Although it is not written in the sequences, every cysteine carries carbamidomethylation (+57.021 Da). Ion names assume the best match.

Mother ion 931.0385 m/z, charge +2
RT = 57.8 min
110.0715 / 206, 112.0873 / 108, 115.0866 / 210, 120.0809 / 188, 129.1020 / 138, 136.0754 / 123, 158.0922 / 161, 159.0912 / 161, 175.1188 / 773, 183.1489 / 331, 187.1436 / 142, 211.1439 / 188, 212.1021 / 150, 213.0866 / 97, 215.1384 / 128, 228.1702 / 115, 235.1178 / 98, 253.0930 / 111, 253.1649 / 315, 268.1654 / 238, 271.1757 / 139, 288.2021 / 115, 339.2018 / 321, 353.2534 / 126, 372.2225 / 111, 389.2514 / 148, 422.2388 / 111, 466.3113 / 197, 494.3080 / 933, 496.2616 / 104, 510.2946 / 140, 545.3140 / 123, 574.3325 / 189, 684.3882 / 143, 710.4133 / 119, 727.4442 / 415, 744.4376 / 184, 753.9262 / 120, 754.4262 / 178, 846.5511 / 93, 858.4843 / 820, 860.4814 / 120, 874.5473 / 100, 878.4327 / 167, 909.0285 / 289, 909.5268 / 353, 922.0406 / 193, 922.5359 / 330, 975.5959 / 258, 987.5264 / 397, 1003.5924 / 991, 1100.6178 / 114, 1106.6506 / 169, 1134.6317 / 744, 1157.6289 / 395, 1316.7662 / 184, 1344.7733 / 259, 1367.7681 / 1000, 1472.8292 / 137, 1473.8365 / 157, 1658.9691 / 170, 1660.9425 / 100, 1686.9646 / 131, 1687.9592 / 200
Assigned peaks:
ion	m/z
y1	175.1188
y2	288.2021
y3	389.2514
y6	727.4442
y7	858.4843
y8	987.5264
y9	1100.6178
y10	1157.6289
y12	1367.7681
y12²⁺	684.3882
b4	494.3080
b8	874.5473
b9	1003.5924
b10	1134.6317
b12	1344.7733
b13	1472.8292
b15	1686.9646
y1-NH3	158.0922
y2-NH3	271.1757
y3-NH3	372.2225
y6-NH3	710.4133
y13-NH3²⁺	753.9262
b5-NH3	574.3325
b7-NH3	744.4376
a4	466.3113
a8	846.5511
a9	975.5959
a12	1316.7662
a15	1658.9691
precursor-H2O²⁺	922.0406
internal PL-CO	183.1489
internal TL-CO	187.1436
internal PL	211.1439
internal TL	215.1384
internal PLG	268.1654
internal PLQ	339.2018
internal PLGIE	510.2946
imm R-NH3	112.0873
y13-NH3²⁺ iso1	754.4262
precursor-H2O²⁺ iso1	922.5359
b13 iso1	1473.8365
b15 iso1	1687.9592
Likeliest peptide: (pyro)-QLLRPLGIEMPLQTLR
Conf.: 0.99
PTMs: cyclisation to pyroglutamate on the N-terminus; Elemental formula: C84H145N23O22S; Error: -1.7 ppm; Explained intensity: 77%

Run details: The sample was sourced from Homo sapiens. The fragmentation method was HCD.